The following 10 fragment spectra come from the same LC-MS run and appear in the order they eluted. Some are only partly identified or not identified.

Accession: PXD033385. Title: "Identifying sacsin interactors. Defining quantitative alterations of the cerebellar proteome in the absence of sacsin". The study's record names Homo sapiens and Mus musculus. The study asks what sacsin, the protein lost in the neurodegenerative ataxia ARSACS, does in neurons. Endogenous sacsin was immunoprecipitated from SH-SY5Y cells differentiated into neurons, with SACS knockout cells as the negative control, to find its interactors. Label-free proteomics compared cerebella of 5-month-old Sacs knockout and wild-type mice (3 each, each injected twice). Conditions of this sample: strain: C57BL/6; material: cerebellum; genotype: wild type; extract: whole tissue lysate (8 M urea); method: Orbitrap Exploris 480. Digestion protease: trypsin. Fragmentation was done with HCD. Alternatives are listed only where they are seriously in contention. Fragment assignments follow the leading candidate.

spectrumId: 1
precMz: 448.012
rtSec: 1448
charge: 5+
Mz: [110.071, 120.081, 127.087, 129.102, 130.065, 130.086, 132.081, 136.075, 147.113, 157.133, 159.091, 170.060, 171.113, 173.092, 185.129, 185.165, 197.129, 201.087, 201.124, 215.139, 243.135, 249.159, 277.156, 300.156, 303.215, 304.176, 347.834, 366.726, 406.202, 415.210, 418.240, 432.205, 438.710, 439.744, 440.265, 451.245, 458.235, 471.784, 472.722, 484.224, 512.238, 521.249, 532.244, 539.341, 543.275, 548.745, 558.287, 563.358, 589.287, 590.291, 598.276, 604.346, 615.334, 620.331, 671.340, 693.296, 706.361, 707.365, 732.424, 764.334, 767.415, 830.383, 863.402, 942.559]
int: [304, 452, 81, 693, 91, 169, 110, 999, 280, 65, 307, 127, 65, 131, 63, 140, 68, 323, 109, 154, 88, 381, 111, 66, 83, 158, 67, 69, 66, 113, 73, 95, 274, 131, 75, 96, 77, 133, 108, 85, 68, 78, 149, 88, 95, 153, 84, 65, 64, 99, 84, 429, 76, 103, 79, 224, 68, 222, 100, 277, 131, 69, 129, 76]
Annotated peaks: y1 +K at 147.113 | y2 +R at 303.215 | y4 +CH at 543.275 | y5 +Q at 671.340 | y7^2 +GT at 415.210 | y8^2 +D at 472.722 | y9^2 +P at 521.249 | y9^3 at 347.834 | b2 +RF at 304.176 | b3 +F at 451.245 | b6 +ESY at 830.383 | b7^2 +H at 484.224 | b8^2 +E at 548.745 | b9^2 +V at 598.276 | y1-H2O at 129.102 | y1-NH3 at 130.086 | y7-H2O^2 at 406.202 | y9-H2O^2 at 512.238 | H immonium at 110.071 | F immonium at 120.081 | Y immonium at 136.075
Peptide call: RFFESYHEVPDGTQCHRK (99%)
Stretches of unproven order: R1-F2, E4-Y6, G12-T13, C15-H16

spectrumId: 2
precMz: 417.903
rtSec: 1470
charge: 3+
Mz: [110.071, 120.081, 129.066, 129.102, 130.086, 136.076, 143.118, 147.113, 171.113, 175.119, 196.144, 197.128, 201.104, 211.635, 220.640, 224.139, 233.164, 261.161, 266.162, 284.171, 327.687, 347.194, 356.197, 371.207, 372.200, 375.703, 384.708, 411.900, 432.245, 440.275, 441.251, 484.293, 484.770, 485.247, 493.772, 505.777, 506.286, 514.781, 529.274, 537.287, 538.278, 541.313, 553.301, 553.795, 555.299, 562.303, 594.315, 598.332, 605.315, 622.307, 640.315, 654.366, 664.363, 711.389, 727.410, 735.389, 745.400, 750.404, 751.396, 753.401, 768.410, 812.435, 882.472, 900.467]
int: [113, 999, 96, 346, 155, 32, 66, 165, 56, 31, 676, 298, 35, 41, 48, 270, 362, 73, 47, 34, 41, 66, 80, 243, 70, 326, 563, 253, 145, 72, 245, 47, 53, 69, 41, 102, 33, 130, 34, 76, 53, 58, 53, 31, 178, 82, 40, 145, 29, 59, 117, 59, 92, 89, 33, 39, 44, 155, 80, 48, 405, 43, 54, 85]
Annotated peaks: no ion series assigned
Peptide call: unknown

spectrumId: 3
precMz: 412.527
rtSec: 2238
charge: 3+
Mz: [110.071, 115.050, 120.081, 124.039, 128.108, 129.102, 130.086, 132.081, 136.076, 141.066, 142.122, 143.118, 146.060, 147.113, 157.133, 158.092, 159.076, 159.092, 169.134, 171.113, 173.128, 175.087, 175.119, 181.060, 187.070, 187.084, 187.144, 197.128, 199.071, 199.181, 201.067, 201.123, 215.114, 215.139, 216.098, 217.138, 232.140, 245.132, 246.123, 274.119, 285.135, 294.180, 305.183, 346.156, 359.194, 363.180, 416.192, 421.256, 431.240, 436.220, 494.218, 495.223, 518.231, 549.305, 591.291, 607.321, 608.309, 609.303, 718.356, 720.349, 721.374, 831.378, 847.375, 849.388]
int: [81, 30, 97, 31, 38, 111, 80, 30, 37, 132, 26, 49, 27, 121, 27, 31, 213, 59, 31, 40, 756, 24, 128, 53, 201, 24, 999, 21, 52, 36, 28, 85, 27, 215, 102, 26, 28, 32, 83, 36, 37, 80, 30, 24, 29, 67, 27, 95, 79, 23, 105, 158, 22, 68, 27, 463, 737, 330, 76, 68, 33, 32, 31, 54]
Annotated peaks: y1 +K at 147.113 | y2 +F at 294.180 | y3 +H at 431.240 | y5 +SW[Oxidation] at 720.349 | y6 +E at 849.388 | y8^2 +GE at 518.231 | b2 +SL at 201.123 | y1-H2O at 129.102 | y1-NH3 at 130.086 | y6-H2O at 831.378 | y6-H2O^2 at 416.192 | a2 at 173.128 | H immonium at 110.071 | F immonium at 120.081 | W immonium at 159.092
Peptide call: SLGEESW[Oxidation]HFK (75%)

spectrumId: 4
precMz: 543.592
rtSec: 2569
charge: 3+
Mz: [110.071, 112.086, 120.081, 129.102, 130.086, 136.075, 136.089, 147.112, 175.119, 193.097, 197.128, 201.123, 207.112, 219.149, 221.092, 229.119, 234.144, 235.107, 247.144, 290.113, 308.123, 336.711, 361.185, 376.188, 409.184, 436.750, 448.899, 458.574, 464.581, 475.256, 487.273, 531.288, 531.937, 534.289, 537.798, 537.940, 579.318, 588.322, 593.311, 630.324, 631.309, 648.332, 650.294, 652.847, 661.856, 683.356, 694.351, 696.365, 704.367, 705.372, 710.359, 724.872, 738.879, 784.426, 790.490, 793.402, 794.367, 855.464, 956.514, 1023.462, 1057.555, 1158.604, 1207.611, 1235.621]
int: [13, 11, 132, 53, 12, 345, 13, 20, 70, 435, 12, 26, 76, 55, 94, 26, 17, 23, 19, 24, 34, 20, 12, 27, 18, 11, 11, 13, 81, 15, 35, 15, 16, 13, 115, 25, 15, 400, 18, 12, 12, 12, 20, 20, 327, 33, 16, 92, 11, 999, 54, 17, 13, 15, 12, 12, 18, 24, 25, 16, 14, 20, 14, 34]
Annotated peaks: y1 +K at 147.112 | y2 +S at 234.144 | y5 +ATQ at 534.289 | y6 +N at 648.332 | y9 +T[Dehydrated]EY at 1023.462 | b2 +FV at 247.144 | b3 +E at 376.188 | b4 +V at 475.256 | y1-H2O at 129.102 | y1-NH3 at 130.086 | y6-H2O at 630.324 | y6-NH3 at 631.309 | y7-NH3 at 794.367 | a2 at 219.149 | F immonium at 120.081 | Y immonium at 136.075
Peptide call: FVEVMT[Dehydrated]EYNATQSK (55%); FVEVMTE[Dehydrated]YNATQSK (20%)
These differ only in where the modification sits.

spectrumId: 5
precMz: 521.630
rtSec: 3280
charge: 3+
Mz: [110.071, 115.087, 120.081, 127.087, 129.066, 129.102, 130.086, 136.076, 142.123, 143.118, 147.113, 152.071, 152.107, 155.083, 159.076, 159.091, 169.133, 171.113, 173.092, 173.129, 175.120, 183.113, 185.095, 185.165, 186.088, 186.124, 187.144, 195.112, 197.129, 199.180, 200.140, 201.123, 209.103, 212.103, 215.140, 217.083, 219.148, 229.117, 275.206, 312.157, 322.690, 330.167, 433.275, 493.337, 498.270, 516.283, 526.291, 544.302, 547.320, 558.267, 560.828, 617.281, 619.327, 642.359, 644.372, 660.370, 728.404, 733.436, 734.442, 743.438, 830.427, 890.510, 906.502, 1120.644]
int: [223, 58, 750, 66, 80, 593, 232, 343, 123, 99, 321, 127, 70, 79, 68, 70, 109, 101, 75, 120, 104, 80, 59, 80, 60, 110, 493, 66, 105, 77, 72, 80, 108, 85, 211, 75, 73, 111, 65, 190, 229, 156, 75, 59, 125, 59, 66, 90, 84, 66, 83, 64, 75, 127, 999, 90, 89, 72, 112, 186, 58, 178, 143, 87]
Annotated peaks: no ion series assigned
Peptide call: not identified

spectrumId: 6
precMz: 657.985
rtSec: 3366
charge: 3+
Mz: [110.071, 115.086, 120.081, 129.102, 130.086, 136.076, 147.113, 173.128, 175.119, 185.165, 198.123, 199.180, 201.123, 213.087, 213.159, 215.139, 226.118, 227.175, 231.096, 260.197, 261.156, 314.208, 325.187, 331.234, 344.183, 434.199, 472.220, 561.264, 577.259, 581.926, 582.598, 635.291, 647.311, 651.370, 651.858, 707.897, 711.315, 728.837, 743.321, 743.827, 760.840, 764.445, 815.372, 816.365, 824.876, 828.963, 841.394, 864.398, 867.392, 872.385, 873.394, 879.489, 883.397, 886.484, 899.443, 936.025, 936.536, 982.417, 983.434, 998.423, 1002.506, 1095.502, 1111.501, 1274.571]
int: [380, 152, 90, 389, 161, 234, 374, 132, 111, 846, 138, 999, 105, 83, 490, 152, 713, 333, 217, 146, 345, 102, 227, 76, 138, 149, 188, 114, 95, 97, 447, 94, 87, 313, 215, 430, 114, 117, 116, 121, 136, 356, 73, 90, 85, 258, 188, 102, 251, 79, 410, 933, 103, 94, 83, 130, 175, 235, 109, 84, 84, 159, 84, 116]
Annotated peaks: y1 +K at 147.113 | y2 +N at 261.156 | y5 +DRD at 647.311 | y7 +GY at 867.392 | y7^2 at 434.199 | y8 +D at 982.417 | y9 +L at 1095.502 | y11^2 +M[Dioxidation]Y at 711.315 | y12^2 +V at 760.840 | y13^2 +Q at 824.876 | y14^2 +P at 873.394 | y14^3 at 582.598 | b2 +LL at 227.175 | y1-H2O at 129.102 | y1-NH3 at 130.086 | y13-NH3^2 at 816.365 | y14-H2O^2 at 864.398 | a2 at 199.180 | internal PQV at 325.187 | Y immonium at 136.076
Peptide call: LLPQVM[Dioxidation]YLDGYDRDNK (90%)
Stretches of unproven order: M6-Y7, G10-Y11, D12-D14

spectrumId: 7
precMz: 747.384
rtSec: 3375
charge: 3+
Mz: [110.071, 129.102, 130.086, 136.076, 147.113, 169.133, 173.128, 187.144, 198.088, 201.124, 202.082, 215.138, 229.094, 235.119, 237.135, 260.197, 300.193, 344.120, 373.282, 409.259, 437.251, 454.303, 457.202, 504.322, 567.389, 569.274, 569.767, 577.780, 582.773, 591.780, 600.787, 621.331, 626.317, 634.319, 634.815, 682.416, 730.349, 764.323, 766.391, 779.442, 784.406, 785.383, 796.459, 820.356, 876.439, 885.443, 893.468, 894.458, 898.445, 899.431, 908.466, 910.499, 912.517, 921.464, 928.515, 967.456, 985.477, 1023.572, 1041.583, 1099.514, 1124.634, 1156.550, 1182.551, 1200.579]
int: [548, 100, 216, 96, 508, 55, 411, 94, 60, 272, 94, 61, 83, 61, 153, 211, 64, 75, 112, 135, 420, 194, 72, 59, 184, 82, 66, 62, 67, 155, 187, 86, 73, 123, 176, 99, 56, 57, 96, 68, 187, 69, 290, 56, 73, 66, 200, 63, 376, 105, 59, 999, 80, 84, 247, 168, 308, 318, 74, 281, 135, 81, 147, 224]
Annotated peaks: y1 +K at 147.113 | y2 +L at 260.197 | y3 +L at 373.282 | y3^2 at 187.144 | y7 at 894.458 | y13^2 at 784.406 | y1-H2O at 129.102 | y1-NH3 at 130.086 | y7-H2O at 876.439 | Y immonium at 136.076
Peptide call: TSQLN[Deamidated]KATIKMEEYNDLLK (45%); TSQ[Deamidated]LNKATIKMEEYNDLLK (10%)

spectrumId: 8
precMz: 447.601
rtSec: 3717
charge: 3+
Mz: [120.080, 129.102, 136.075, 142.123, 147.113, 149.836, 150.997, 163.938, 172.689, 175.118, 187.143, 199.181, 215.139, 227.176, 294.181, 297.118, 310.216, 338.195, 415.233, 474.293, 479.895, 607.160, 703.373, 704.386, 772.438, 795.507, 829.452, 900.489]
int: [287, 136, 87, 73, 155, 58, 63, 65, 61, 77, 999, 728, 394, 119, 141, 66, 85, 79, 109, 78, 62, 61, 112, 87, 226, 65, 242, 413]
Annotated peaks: y1 +K at 147.113 | y2 +F at 294.181 | y6^2 at 338.195 | y7 +P at 772.438 | y8 +G at 829.452 | y8^2 at 415.233 | y9 +A at 900.489 | b2 +II at 227.176 | y1-H2O at 129.102 | b3-H2O at 310.216 | a2 at 199.181 | internal IT-CO at 187.143 | internal IT at 215.139 | F immonium at 120.080
Peptide call: IITLAGPT[Dehydrated]NAIFK (85%)
Stretches of unproven order: T3-L4, T8-I11

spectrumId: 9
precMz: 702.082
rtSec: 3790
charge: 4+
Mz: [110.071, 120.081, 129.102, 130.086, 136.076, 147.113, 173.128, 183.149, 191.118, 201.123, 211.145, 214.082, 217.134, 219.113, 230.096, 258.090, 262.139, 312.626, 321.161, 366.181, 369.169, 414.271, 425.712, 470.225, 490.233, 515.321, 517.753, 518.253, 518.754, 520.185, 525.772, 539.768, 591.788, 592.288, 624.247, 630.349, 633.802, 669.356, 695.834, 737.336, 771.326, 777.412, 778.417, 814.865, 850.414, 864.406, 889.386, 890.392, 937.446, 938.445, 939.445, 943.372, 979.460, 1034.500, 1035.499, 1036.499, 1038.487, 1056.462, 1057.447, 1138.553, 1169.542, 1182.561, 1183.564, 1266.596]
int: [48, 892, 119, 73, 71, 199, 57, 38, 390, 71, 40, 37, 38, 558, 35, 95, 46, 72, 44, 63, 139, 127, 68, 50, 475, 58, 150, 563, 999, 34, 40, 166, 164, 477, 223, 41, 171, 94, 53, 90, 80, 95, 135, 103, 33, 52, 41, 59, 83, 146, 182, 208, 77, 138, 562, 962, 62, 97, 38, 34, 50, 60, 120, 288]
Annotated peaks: no ion series assigned
Peptide call: no peptide assigned

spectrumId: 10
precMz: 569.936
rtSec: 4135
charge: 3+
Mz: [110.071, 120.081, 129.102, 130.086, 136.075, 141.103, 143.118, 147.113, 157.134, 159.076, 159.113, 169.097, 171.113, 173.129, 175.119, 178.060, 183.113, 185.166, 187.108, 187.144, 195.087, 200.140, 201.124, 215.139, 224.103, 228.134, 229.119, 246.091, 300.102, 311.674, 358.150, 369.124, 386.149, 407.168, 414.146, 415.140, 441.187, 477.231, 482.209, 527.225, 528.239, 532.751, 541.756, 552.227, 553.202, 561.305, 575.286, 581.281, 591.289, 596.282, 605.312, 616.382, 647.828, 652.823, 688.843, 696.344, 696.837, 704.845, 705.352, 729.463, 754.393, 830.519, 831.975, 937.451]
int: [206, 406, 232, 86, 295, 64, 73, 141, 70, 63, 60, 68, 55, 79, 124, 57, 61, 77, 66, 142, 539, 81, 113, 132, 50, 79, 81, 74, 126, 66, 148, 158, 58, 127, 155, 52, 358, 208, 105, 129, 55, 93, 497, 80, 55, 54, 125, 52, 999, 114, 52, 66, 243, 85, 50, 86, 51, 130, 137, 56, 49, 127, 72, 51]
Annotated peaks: y1 +R at 175.119 | y5^2 at 311.674 | y8^2 +AME at 477.231 | y9^2 +E at 541.756 | y10^2 +V at 591.289 | y11^2 +I at 647.828 | y12^2 +N at 704.845 | b3 +[Glu->pyro-Glu]-EGM at 300.102 | b4 +N at 414.146 | b5 +I at 527.225 | y5-NH3 at 605.312 | y9-H2O^2 at 532.751 | y12-NH3^2 at 696.344 | a4 at 386.149 | F immonium at 120.081 | y12^2 isotope at 705.352
Peptide call: [Glu->pyro-Glu]-EGMNIVEAMERFGSR (75%)